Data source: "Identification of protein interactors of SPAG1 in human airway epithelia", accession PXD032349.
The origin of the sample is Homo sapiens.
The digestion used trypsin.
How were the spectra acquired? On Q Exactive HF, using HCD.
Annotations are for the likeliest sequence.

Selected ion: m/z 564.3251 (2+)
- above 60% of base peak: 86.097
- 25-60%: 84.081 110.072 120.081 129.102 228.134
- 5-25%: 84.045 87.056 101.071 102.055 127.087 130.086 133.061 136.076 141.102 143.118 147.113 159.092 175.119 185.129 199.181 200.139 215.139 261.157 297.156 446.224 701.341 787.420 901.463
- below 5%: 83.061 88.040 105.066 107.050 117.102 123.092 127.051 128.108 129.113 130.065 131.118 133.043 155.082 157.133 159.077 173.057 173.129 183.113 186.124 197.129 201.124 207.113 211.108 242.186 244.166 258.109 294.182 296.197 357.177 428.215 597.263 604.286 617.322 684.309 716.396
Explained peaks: 147.113 = y_1, 261.157 = y_2, 617.322 = y_5, 716.396 = y_6, 787.420 = y_7, 228.134 = b_2, 129.102 = y_1-H2O, 130.086 = y_1-NH3, 211.108 = b_2-NH3, 200.139 = a_2, 357.177 = internal-VEQ, 428.215 = internal-AVEQ, 84.045 = immonium E-H2O, 84.081 = immonium K-NH3, 86.097 = immonium L/I, 87.056 = immonium N, 101.071 = immonium Q, 102.055 = immonium E
Potential peptides:
1. LNIAVEQVNK (secure, 99%)
PTMs: none
Chemical formula: C49H86N14O16
Calculated monoisotopic mass: 1126.6346 Da
Mass error: +0.9 ppm
Backbone bonds with an ion: 6 of 9
Taxon: Homo sapiens
Neutral mass: 1126.636 Da